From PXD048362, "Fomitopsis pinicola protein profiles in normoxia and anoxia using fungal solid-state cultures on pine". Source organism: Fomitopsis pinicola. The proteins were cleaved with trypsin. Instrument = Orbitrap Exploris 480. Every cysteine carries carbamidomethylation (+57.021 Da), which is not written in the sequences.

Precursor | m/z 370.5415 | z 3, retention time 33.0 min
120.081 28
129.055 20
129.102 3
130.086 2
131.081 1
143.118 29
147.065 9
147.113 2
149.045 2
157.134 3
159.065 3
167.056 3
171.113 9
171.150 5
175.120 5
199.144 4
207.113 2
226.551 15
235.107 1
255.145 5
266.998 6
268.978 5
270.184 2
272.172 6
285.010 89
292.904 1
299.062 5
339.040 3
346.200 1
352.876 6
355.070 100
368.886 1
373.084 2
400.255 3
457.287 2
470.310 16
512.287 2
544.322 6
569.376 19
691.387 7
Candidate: FSALFSGKPR
Estimated confidence: strong
Runners-up: nothing close
Modifications: none
Chemical formula: C52H80N14O13
Calculated monoisotopic mass: 1108.6029 Da
Mass error: -0.2 ppm
Bonds covered: 6 of 9
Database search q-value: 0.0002
Neutral mass: 1108.603 Da
Labelled peaks: 120.081: F immonium | 175.120: y1 | 207.113: a2 | 235.107: b2 | 255.145: y2-17 | 272.172: y2 | 346.200: y6(2+) | 457.287: y4 | 544.322: y5 | 691.387: y6